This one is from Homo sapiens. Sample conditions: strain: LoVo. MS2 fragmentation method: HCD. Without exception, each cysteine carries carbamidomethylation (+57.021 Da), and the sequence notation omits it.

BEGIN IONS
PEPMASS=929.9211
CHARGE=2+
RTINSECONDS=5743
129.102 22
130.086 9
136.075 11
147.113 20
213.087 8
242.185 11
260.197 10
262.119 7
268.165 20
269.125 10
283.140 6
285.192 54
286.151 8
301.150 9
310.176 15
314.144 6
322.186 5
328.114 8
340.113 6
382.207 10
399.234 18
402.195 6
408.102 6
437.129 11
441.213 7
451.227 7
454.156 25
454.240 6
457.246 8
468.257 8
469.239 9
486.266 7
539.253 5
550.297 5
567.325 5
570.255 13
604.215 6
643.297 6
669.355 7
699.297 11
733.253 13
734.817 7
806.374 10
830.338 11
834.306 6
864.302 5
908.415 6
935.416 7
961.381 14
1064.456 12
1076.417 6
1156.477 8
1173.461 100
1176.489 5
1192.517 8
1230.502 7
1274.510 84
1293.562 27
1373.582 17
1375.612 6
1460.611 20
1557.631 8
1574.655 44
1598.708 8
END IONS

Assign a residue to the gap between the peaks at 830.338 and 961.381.
The step is 131.043; methionine (M) has residue mass 131.040 and matches it.

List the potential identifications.
(+43.01)-IKNSVTPDMMEEMYK
Match confidence: very likely, 95%

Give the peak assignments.
a1	129.10
y1-NH3	130.09
imm Y	136.08
y1	147.11
int(PD)	213.09
b2-NH3	268.17
int(NSV-H2O)	283.14
b2	285.19
int(NSV)	301.15
y2	310.18
b3-NH3	382.21
b3	399.23
int(NSVT)	402.20
y3	441.21
b4-H2O	468.26
b4-NH3	469.24
b4	486.27
b5-H2O	567.33
y4	570.26
b6-NH3	669.36
y5	699.30
int(PDMMEE)	733.25
y6	830.34
y7	961.38
y8	1076.42
y9	1173.46
y10	1274.51
y11	1373.58
y12	1460.61
y13-NH3	1557.63
y13	1574.66

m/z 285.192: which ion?
The peak at m/z 285.192 is assigned to b2, which represents the first 2 residues (IK), charge 1+.